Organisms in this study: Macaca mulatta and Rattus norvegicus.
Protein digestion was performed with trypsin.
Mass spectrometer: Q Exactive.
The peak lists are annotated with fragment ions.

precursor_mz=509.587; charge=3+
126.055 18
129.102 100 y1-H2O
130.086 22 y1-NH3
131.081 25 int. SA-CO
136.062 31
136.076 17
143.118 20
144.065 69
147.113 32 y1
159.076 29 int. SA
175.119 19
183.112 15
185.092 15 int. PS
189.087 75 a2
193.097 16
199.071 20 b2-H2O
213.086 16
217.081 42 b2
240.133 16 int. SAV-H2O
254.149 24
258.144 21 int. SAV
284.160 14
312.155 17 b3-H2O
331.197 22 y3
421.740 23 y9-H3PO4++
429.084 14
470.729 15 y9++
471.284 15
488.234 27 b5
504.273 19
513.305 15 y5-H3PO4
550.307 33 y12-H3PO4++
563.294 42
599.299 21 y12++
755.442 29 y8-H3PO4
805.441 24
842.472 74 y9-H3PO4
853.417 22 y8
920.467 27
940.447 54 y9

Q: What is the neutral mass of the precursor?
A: The value is 1525.739 Da, the product of (m/z − 1.00728) and 3.

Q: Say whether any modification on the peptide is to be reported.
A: Yes, record phosphorylation on S12.

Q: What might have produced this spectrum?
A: DTISAVSGGKLS[Phospho]PSK
P(correct): 99%
Also possible: none